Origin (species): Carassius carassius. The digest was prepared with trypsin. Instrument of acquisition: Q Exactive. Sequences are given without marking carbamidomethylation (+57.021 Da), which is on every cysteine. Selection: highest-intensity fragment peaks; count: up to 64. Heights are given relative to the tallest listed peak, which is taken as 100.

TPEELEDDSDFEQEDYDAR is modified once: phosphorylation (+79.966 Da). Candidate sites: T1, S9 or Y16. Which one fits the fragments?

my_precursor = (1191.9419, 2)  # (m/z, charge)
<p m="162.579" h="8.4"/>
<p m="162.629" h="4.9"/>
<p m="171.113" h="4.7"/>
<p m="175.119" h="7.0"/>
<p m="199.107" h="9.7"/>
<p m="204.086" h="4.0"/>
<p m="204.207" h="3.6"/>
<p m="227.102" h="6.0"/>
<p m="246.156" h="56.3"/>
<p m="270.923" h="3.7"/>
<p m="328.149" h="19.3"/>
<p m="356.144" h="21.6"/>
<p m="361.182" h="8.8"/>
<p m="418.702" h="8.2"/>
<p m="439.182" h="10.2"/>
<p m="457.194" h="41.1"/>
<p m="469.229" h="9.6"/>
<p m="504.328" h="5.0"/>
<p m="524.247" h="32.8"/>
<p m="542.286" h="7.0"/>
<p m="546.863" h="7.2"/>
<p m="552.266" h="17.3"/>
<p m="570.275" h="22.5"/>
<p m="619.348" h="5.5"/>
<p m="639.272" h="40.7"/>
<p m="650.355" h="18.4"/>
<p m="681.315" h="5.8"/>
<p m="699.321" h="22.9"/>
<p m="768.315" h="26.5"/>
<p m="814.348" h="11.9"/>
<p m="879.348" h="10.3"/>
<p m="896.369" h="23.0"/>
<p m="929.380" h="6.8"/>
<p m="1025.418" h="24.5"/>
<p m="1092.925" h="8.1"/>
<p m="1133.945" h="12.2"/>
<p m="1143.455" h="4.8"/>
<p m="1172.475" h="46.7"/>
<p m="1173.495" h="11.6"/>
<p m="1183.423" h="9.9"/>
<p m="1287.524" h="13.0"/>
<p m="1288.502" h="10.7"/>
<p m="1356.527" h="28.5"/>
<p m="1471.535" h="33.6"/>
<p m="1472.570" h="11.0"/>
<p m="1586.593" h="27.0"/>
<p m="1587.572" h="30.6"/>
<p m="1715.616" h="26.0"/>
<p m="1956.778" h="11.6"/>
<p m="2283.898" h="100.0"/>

site: S9 | peptide: TPEELEDDS[Phospho]DFEQEDYDAR. The modification must be on S9, not on Y16, to fit y4 at 524.247, y5 at 639.272 and y9 at 1172.475. For b4 at 457.194, b5 at 570.275 and b6 at 699.321, S9 gives a match and placement on T1 gives none.

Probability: 99%
Fragment annotation: {"y1": 175.119, "y2": 246.156, "y3": 361.182, "y4": 524.247, "y5": 639.272, "y6": 768.315, "y7": 896.369, "y8": 1025.418, "y9": 1172.475, "y10": 1287.524, "b2": 199.107, "b3": 328.149, "b4": 457.194, "b5": 570.275, "b6": 699.321, "b7": 814.348, "b8": 929.380, "y7-NH3": 879.348, "y11-H3PO4": 1356.527, "y12-H3PO4": 1471.535, "y13-H3PO4": 1586.593, "y14-H3PO4": 1715.616, "b4-H2O": 439.182, "b5-H2O": 552.266, "b6-H2O": 681.315, "a2": 171.113, "prec-NH3²⁺": 1183.423, "int PE": 227.102, "int PEE": 356.144, "int PEEL": 469.229}